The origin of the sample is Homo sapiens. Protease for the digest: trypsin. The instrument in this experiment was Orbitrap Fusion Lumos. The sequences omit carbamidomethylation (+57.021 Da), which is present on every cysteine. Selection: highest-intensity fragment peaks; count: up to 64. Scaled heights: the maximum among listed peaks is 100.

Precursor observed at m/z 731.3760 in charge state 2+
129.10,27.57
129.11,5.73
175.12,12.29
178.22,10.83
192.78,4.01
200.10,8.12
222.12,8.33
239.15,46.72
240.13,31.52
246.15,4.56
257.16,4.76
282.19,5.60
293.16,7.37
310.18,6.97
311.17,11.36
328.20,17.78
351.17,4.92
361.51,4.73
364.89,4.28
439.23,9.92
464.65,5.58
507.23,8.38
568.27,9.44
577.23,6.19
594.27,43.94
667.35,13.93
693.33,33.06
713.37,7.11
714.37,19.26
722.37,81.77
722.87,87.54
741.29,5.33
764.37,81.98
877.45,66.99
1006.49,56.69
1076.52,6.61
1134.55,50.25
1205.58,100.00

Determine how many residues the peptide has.
It has 13 residues.

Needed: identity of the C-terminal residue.
Arginine (R)

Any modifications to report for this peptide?
The answer is no.

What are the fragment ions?
175.12 (y1 +R), 246.15 (y2 +A), 507.23 (y4 +TC), 594.27 (y5 +S), 693.33 (y6 +V), 764.37 (y7 +A), 877.45 (y8 +L), 439.23 (y8(2+)), 1006.49 (y9 +E), 1134.55 (y10 +Q), 1205.58 (y11 +A), 667.35 (y12(2+) +K), 257.16 (b2 +QK), 328.20 (b3 +A), 577.23 (y5-NH3), 239.15 (b2-H2O), 240.13 (b2-NH3), 310.18 (b3-H2O), 311.17 (b3-NH3), 568.27 (b5-NH3), 722.37 (prec-H2O(2+)), 722.87 (prec-NH3(2+)), 200.10 (internal AQ)

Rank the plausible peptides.
QKAQELAVSTCAR (prob. 0.99)

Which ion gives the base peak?
mz=1205.58; ion=y11; description=the last 11 residues (AQELAVSTCAR), charge 1+

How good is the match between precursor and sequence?
Calculation gives m/z 731.3776, hence an error of -2.1 ppm.

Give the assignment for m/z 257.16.
The peak at m/z 257.16 comes from b2, that is, the first 2 residues (QK), charge 1+.